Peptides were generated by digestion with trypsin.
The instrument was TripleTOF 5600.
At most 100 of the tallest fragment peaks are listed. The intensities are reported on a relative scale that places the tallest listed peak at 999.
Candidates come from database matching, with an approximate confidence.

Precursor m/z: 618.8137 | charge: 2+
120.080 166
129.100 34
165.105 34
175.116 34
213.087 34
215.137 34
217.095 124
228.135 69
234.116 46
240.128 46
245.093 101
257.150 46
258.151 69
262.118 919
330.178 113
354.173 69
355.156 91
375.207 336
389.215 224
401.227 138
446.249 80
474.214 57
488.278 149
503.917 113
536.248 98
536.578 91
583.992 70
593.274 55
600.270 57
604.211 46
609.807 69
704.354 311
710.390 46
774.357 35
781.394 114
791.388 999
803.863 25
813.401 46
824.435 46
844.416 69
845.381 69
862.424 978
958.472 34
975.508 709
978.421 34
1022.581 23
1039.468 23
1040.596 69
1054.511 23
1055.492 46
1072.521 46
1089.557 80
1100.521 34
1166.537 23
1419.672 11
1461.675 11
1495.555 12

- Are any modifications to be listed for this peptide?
  No, there is none to report.

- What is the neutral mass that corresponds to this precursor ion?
  1235.613 Da = 2 × (m/z − 1.00728).

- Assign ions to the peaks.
  389.215 y3
488.278 y4
704.354 y6
791.388 y7
862.424 y8
975.508 y9
1089.557 y10
262.118 b2
375.207 b3
774.357 y7-NH3
844.416 y8-H2O
958.472 y9-NH3
245.093 b2-NH3
1072.521 b10-H2O
609.807 precursor-H2O++
228.135 internal NL
120.080 imm. F

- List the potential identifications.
  FNLASSEVNQK
Confidence: high
Competing matches: none close

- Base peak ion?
  m/z 791.388 represents y7, namely the last 7 residues (SSEVNQK), charge 1+.